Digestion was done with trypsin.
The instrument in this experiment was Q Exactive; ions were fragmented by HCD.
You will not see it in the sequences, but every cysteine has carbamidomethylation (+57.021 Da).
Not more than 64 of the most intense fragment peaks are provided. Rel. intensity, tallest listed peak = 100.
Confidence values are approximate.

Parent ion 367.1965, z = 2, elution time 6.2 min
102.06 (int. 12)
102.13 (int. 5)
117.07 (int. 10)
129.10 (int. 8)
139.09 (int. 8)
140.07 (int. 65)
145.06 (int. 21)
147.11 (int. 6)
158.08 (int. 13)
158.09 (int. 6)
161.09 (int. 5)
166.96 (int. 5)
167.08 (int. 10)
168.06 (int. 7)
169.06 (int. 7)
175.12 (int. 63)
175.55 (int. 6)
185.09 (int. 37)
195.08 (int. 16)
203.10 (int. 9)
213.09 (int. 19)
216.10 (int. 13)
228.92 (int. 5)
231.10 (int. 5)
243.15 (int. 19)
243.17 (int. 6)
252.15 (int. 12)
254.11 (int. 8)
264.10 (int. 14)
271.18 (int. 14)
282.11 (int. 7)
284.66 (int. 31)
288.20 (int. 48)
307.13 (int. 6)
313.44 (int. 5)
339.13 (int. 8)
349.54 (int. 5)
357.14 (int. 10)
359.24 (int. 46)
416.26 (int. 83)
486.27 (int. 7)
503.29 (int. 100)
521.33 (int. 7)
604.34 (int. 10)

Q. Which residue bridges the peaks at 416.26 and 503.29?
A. The spacing of 87.03 matches serine (S), whose residue mass is 87.03.

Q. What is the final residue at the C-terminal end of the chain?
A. The residue is arginine (R).

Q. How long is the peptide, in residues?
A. A total of 7 residues.

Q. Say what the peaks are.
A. [(175.12, "y1+"), (288.20, "y2+"), (359.24, "y3+"), (416.26, "y4+"), (503.29, "y5+"), (252.15, "y5++"), (604.34, "y6+"), (231.10, "b2+"), (158.09, "y1-NH3+"), (271.18, "y2-NH3+"), (486.27, "y5-NH3+"), (243.15, "y5-H2O++"), (213.09, "b2-H2O+"), (357.14, "b4-H2O+"), (102.06, "a1+"), (203.10, "a2+"), (117.07, "internal-SG-CO"), (145.06, "internal-SG"), (216.10, "internal-SGA")]

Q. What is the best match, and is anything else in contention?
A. ETSGALR - 99%